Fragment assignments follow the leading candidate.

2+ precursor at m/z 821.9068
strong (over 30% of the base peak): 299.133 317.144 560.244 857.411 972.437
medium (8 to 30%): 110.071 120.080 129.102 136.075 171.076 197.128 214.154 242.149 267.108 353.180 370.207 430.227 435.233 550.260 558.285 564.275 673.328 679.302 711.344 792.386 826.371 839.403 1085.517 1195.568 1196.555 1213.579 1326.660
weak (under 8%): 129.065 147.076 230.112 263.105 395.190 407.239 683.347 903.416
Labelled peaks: y7+ (857.411), b3-H2O+ (299.133), y4+ (560.244), b3+ (317.144), y8+ (972.437), internal PSLHE (564.275), b2-H2O+ (171.076), internal PSLHEF (711.344), b4+ (430.227), y10-NH3+ (1196.555), y9+ (1085.517), y11+ (1326.660), internal QL (242.149), immonium H (110.071), immonium F (120.080), internal HE (267.108), y10-H2O+ (1195.568), y10+ (1213.579), internal QLQ (370.207), internal PSLH (435.233), internal QL-CO (214.154), y7-H2O+ (839.403), y5+ (673.328), b5+ (558.285), y1+ (147.076), internal TQ (230.112), y1-H2O+ (129.065)
Top hit: STQLQIDPSLHEFQ
Reliability: 0.99
PTMs: none | Formula: C72H111N19O25 | Bond coverage: 8 of 13 | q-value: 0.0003 | Neutral mass: 1641.799 Da

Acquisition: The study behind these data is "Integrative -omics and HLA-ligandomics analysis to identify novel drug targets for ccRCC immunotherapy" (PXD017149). The material is from Homo sapiens. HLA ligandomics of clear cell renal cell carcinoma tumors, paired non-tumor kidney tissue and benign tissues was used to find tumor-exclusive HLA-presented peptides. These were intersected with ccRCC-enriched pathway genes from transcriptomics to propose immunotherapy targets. Which protease was used? None; the peptides were measured undigested. Spectra were recorded on LTQ Orbitrap using HCD fragmentation.